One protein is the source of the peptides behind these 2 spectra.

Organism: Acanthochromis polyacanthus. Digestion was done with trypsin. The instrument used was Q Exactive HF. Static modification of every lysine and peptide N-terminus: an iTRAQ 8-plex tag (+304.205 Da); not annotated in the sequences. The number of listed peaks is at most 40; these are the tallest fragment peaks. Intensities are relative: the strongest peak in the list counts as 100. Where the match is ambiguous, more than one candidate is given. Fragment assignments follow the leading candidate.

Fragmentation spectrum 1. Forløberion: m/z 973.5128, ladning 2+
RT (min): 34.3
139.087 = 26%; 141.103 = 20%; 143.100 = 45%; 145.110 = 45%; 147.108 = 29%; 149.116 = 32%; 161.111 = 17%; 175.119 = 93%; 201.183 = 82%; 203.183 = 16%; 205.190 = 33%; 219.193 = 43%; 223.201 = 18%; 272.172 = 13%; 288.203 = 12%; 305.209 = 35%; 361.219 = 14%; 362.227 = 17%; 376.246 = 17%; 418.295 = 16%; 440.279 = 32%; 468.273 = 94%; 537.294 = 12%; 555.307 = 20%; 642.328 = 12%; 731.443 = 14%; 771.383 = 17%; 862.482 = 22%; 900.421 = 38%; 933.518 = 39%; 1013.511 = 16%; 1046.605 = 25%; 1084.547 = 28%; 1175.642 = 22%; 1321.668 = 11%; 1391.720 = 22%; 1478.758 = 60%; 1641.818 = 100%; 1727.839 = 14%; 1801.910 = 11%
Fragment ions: 175.119: y1 +R, 288.203: y2 +L, 731.443: y7, 862.482: y8 +M, 933.518: y9 +A, 1046.605: y10 +I, 1175.642: y11 +E, 1391.720: y13 +SE, 1478.758: y14 +S, 468.273: b1 +Y, 555.307: b2 +S, 771.383: b4 +SE, 900.421: b5 +E, 1013.511: b6 +I, 1084.547: b7 +A, 537.294: b2-H2O, 440.279: a1
Sequence: YSSEEIAMATVTALR, very high, 99%

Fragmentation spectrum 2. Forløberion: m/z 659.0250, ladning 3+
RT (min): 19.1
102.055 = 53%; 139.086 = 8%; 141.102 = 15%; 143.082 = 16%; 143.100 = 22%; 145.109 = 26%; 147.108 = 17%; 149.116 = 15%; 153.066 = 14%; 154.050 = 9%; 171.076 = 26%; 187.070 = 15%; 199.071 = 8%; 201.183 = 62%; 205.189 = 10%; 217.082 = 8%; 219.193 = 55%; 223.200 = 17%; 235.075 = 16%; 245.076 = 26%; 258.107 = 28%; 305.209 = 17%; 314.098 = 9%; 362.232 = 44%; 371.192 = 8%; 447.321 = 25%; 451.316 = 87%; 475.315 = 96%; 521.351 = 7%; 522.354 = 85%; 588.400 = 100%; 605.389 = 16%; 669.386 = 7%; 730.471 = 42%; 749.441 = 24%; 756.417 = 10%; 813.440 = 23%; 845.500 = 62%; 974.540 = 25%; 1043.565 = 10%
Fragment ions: 451.316: y1 +K, 522.354: y2 +A, 669.386: y3 +M(ox), 756.417: y4 +S, 813.440: y5 +G, 362.232: b1 +G, 475.315: b2 +I, 588.400: b3 +L, 730.471: b5 +AA, 845.500: b6 +D, 974.540: b7 +E, 605.389: y3-CH4SO, 749.441: y5-CH4SO, 1043.565: b8-H2O, 447.321: a2, 143.082: internal-AA, 187.070: internal-AD, 199.071: internal-ES-H2O, 217.082: internal-ES, 235.075: internal-SM(ox), 245.076: internal-DE, 258.107: internal-AAD, 371.192: internal-LAAD, 102.055: E immonium, 305.209: tag ion
Sequence: GILAADESTGSM(ox)AK, very high, 99%

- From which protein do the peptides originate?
  Fructose-bisphosphate aldolase (A0A3Q1ERN4).

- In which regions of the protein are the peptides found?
  GILAADESTGSMAK (29-42), YSSEEIAMATVTALR (244-258).

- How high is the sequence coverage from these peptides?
  Sequence coverage is 8% (29 of 363 residues).